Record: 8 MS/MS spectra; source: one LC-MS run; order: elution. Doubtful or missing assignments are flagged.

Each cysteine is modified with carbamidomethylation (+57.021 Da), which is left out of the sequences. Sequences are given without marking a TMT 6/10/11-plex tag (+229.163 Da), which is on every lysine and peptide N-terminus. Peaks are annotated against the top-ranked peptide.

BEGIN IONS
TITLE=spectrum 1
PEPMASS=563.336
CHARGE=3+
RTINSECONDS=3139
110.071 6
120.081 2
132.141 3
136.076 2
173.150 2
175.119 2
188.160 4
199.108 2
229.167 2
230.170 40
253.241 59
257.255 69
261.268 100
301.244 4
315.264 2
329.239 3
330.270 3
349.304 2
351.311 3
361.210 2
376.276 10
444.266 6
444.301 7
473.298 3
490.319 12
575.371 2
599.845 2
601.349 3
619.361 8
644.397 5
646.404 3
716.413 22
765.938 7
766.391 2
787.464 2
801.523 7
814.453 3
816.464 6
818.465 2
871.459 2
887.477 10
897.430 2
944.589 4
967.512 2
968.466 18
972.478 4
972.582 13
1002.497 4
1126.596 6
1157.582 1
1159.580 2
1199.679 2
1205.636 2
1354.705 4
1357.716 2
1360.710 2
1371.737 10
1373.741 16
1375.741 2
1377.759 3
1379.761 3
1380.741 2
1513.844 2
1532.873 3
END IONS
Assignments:
m/z 376.276: y1 +K
m/z 490.319: y2 +N
m/z 887.477: y6
m/z 329.239: b1 +V
m/z 444.266: b2 +D
m/z 801.523: b3 +K
m/z 599.845: b7++
m/z 301.244: a1
m/z 230.170: whole tag
Top candidate: VDKPNADNK
Confidence: likely, 70%
Measured neutral mass: 1686.986 Da

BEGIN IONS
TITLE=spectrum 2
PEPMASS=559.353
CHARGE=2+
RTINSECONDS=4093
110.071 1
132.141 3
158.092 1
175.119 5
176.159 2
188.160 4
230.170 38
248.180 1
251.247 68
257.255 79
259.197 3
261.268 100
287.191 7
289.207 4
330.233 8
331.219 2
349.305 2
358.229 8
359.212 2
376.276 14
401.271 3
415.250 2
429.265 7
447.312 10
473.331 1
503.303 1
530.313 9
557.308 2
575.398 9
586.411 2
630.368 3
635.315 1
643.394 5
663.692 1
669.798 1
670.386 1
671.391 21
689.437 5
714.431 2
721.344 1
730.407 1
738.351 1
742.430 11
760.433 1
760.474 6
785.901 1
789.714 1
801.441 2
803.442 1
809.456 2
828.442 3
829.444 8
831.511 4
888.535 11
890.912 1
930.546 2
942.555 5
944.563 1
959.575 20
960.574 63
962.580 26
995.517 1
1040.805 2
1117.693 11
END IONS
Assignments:
m/z 376.276: y1 +K
m/z 447.312: y2 +A
m/z 689.437: y4 +EL
m/z 760.474: y5 +A
m/z 831.511: y6 +A
m/z 287.191: b1 +G
m/z 358.229: b2 +A
m/z 429.265: b3 +A
m/z 671.391: b5 +EL
m/z 742.430: b6 +A
m/z 259.197: a1
m/z 330.233: a2
m/z 401.271: a3
m/z 643.394: a5
m/z 714.431: a6
m/z 1117.693: prec
m/z 230.170: whole tag
Top candidate: GAAELAK
Confidence: possible, 40%
Measured neutral mass: 1116.691 Da

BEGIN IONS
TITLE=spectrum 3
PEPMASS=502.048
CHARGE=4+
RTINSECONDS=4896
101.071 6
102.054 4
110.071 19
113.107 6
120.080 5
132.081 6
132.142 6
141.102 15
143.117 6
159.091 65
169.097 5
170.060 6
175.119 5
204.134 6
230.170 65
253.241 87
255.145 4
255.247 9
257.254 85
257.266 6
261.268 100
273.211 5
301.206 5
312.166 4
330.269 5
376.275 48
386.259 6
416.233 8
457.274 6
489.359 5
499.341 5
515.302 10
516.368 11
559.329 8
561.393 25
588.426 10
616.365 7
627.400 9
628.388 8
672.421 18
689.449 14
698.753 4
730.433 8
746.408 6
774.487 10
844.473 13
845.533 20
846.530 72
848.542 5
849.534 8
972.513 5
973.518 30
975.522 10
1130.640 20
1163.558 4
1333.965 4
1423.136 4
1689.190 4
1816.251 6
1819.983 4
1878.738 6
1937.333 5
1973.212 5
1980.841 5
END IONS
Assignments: nothing assigned
Top candidate: unassigned
Measured neutral mass: 2004.163 Da

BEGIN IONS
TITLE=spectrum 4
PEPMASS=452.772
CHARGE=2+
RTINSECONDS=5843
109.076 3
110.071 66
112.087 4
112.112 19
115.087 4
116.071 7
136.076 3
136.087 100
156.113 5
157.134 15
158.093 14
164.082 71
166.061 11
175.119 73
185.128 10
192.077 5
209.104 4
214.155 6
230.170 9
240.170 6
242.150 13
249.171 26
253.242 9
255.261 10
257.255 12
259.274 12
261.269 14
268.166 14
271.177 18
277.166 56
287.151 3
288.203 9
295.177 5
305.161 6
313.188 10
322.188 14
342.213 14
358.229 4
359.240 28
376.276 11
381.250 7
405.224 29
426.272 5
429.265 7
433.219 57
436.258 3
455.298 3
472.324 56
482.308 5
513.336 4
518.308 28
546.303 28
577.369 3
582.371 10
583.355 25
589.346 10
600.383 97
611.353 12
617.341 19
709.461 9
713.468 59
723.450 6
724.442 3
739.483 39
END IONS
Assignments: nothing assigned
Top candidate: none found
Measured neutral mass: 903.529 Da

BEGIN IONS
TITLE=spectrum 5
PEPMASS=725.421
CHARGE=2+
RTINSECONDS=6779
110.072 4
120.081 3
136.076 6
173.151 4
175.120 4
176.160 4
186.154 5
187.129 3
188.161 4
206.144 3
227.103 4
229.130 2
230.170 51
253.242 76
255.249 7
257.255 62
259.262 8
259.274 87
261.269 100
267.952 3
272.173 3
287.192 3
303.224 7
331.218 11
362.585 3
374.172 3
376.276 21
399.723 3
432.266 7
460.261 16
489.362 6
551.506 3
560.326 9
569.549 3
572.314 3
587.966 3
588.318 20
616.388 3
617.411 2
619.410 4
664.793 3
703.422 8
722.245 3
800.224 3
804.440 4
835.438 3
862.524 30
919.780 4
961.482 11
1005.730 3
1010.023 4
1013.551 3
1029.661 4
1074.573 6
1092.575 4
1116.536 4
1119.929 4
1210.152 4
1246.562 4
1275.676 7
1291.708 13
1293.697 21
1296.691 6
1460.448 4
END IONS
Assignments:
m/z 376.276: y1 +K
m/z 489.362: y2 +I
m/z 862.524: y5 +PFE
m/z 331.218: b1 +T
m/z 460.261: b2 +E
m/z 588.318: b3 +Q
m/z 961.482: b6 +PFE
m/z 1074.573: b7 +I
m/z 303.224: a1
m/z 432.266: a2
m/z 120.081: imm(F)
m/z 230.170: whole tag
Top candidate: TEQPFEIK
Confidence: possible, 40%
Measured neutral mass: 1448.827 Da

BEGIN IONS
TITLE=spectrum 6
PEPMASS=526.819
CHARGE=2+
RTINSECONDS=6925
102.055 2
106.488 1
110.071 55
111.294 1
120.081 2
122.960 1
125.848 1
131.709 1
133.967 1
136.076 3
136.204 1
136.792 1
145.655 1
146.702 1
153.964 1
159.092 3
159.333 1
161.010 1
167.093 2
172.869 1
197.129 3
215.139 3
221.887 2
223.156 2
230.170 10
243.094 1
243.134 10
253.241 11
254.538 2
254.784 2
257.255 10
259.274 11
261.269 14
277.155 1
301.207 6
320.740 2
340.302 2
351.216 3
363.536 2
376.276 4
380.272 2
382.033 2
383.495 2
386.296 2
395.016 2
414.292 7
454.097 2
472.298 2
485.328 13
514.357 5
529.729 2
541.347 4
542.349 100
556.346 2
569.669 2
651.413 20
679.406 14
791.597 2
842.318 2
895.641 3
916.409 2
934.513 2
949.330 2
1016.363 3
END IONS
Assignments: nothing assigned
Top candidate: unknown
Measured neutral mass: 1051.623 Da

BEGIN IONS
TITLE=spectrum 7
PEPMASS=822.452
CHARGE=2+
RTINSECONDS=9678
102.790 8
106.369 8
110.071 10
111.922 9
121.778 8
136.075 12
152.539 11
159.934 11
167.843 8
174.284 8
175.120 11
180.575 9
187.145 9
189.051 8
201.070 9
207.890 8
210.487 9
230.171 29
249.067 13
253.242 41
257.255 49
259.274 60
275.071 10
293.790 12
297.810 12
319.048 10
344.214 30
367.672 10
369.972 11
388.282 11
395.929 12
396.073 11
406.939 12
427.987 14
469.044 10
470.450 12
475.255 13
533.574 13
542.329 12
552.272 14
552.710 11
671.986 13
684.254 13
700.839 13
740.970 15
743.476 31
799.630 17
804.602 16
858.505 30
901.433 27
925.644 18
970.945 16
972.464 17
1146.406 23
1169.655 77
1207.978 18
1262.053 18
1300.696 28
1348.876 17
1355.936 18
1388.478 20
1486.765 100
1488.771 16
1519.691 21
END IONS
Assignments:
m/z 175.120: y1 +R
m/z 743.476: y7
m/z 858.505: y8 +D
m/z 1169.655: y11 +PVD
m/z 1300.696: y12 +M
m/z 344.214: b1 +N
m/z 475.255: b2 +M
m/z 901.433: b6
m/z 972.464: b7 +A
m/z 542.329: y5-NH3
m/z 230.171: whole tag
Top candidate: NMPVDDAITLIGR
Confidence: likely, 80%
Measured neutral mass: 1642.889 Da

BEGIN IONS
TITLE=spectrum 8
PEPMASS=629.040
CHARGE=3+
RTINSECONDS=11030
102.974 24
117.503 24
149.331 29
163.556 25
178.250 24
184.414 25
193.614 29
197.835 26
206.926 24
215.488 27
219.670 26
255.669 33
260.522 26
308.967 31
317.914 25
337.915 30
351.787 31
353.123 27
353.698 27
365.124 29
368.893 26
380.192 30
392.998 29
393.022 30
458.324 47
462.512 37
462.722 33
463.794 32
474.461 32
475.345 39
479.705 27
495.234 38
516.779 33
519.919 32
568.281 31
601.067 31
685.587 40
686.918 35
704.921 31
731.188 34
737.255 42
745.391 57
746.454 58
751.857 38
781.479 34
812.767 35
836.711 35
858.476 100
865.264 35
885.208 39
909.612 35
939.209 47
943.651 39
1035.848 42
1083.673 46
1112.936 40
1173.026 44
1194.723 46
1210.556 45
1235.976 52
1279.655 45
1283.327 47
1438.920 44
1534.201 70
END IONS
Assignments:
m/z 475.345: y2 +VK
m/z 746.454: y5 +EAA
m/z 745.391: b5
m/z 858.476: b6 +L
m/z 458.324: y2-NH3
m/z 1194.723: y10-NH3
Top candidate: DLDTALPALEAAVK
Confidence: unlikely, 35%
Measured neutral mass: 1884.098 Da

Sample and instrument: The sample derives from Mytilus galloprovincialis. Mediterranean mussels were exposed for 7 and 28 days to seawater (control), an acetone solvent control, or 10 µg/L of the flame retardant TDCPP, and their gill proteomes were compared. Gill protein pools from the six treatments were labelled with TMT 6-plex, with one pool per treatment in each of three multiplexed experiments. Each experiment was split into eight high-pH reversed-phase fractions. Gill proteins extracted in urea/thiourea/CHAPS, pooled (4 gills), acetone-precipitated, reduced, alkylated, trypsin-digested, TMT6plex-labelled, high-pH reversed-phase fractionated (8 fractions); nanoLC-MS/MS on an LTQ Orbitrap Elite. Experimental condition: run type: fraction series; material: gills; mixed conditions: control, solvent control (acetone) and TDCPP 10 µg/L at 7 and 28 days; extract: high pH reversed-phase peptide fraction; fraction: fraction 4. Protease used: trypsin. The spectra were recorded on LTQ Orbitrap Elite.